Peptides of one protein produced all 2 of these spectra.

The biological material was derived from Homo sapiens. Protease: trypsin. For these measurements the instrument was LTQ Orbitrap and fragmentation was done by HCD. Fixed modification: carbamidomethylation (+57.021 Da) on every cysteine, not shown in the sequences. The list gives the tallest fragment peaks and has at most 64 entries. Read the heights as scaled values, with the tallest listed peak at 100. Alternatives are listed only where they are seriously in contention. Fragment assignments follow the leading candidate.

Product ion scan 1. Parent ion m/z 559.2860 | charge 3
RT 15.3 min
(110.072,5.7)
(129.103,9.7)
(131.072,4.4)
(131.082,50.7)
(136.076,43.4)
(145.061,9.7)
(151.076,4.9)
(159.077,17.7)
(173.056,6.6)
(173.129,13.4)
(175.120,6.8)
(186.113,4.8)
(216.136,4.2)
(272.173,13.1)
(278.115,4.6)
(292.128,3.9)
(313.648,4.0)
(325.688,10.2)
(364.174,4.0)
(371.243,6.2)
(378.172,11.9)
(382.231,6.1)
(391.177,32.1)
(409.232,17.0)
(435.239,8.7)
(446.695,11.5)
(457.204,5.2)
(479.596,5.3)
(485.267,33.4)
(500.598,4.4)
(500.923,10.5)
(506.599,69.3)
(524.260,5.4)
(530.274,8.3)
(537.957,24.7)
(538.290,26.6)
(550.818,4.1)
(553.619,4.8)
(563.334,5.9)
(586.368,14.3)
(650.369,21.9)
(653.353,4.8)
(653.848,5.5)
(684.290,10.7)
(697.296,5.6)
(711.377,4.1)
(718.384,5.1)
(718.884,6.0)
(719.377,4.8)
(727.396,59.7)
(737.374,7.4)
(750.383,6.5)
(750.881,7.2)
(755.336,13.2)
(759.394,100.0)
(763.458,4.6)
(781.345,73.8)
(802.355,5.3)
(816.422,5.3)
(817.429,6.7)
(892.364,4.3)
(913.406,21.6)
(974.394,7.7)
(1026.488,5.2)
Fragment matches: 131.082 is a2; 159.077 is b2; 175.120 is y1; 325.688 is y5^2; 371.243 is y3-64; 382.231 is y6^2; 435.239 is y3; 457.204 is b8^2; 506.599 is y12^3; 530.274 is y13^3; 537.957 is precursor-64^3; 538.290 is precursor-64^3 iso1; 563.334 is y4; 586.368 is y5-64; 650.369 is y5; 653.353 is y10^2; 727.396 is y12-64^2; 750.383 is y12-18^2; 750.881 is y12-17^2; 755.336 is int(PDRQEE); 759.394 is y12^2; 763.458 is y6; 913.406 is b8; 1026.488 is b9
Sequences that fit:
* SAPDRQEEISKLM(ox)R (secure)

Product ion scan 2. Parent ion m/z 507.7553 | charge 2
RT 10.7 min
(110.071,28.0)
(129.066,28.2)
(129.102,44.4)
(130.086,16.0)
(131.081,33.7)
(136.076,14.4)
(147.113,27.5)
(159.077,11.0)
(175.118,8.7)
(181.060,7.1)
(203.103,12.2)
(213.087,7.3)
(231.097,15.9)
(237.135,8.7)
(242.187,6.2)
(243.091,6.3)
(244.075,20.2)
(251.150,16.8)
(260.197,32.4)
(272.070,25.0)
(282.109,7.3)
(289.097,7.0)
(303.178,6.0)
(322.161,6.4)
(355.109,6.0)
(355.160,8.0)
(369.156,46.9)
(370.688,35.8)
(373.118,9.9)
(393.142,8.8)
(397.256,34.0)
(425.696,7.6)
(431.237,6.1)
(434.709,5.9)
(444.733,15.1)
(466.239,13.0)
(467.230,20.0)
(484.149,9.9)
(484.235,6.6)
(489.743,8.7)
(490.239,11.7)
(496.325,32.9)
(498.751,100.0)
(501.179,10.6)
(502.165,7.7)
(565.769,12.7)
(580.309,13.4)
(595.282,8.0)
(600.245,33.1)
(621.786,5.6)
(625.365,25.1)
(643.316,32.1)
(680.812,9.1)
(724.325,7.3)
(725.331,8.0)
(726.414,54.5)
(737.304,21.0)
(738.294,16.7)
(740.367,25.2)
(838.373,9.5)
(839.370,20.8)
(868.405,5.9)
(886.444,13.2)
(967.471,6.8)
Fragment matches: 110.071 is imm. H; 129.102 is y1-18; 130.086 is y1-17; 147.113 is y1; 203.103 is int(TE-28); 213.087 is int(TE-18); 231.097 is int(TE); 237.135 is int(VH); 242.187 is y2-18; 251.150 is int(HL); 260.197 is y2; 272.070 is b2-17; 289.097 is b2; 369.156 is b6-18^2; 373.118 is b3-17; 397.256 is y3; 425.696 is b7-18^2; 434.709 is b7^2; 496.325 is y4; 498.751 is precursor-18^2; 501.179 is b4-18; 502.165 is b4-17; 600.245 is b5-18; 625.365 is y5; 726.414 is y6; 737.304 is b6-18; 738.294 is b6-17; 868.405 is b7; 886.444 is y7
Sequences that fit:
* QCTEVHLK (secure)
Likely co-fragmented peptide: SATEYKNEEYQR [z=3] - 159.077 is b2; 175.118 is y1; 303.178 is y2; 466.239 is y3; 595.282 is y4; 724.325 is y5; 838.373 is y6

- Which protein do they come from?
  Protein argonaute-2 (AGO2, Q9UKV8).

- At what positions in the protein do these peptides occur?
  SAPDRQEEISKLMR (371-384), QCTEVHLK (461-468).

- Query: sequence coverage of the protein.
  The sequence coverage is 22 of 859 residues, equal to 3%.